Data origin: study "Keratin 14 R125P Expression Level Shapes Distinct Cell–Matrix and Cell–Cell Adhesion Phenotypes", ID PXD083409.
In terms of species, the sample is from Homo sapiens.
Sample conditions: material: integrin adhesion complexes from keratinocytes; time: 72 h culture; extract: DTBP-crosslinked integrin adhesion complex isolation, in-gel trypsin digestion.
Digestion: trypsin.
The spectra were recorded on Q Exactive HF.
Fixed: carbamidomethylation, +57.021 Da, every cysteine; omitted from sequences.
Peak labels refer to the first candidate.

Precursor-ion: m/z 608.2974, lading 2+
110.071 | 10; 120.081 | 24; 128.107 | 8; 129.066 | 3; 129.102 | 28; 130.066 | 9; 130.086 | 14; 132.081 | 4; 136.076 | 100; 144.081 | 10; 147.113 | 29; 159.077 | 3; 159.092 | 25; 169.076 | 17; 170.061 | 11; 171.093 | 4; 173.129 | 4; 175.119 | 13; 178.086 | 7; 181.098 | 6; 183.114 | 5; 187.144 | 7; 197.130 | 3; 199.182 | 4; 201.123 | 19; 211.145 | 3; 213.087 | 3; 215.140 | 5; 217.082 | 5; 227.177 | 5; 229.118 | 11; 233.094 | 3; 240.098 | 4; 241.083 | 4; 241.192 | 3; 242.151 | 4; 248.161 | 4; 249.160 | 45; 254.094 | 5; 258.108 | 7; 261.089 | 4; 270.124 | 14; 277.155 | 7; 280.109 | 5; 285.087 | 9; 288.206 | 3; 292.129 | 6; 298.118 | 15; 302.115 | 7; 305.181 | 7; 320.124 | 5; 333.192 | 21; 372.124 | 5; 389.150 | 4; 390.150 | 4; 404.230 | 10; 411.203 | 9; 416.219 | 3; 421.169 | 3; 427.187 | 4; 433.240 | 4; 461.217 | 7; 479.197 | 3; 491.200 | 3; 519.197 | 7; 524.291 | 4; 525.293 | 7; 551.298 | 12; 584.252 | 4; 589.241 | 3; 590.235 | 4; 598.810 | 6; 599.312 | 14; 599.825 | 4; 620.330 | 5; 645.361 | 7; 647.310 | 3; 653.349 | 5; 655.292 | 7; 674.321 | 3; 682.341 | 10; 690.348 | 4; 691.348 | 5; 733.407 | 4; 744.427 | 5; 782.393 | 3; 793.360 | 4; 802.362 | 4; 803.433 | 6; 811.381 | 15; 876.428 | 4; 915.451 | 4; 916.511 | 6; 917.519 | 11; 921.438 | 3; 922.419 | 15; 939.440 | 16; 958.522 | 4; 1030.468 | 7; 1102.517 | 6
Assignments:
m/z 147.113: y1
m/z 333.192: y2
m/z 404.230: y3
m/z 551.298: y4
m/z 682.341: y5
m/z 811.381: y6
m/z 939.440: y7
m/z 277.155: b2
m/z 129.102: y1-H2O
m/z 130.086: y1-NH3
m/z 921.438: y7-H2O
m/z 922.419: y7-NH3
m/z 461.217: y7-H2O++
m/z 249.160: a2
m/z 233.094: int EM-CO
m/z 240.098: int QE-H2O
m/z 258.108: int QE
m/z 261.089: int EM
m/z 292.129: int YQ
m/z 389.150: int QEM
m/z 421.169: int YQE
m/z 479.197: int EMFA
m/z 120.081: F immonium
m/z 136.076: Y immonium
m/z 159.092: W immonium
First choice: LYQEMFAWK
Assignment confidence: 99%
Modifications: none
Calculated mass: 1214.5794 Da
Share of listed intensity explained: 48%
Bond coverage: 7 of 8
Taxon: Homo sapiens
Precursor neutral mass: 1214.580 Da
Order not fixed by the main ion series: L1-Y2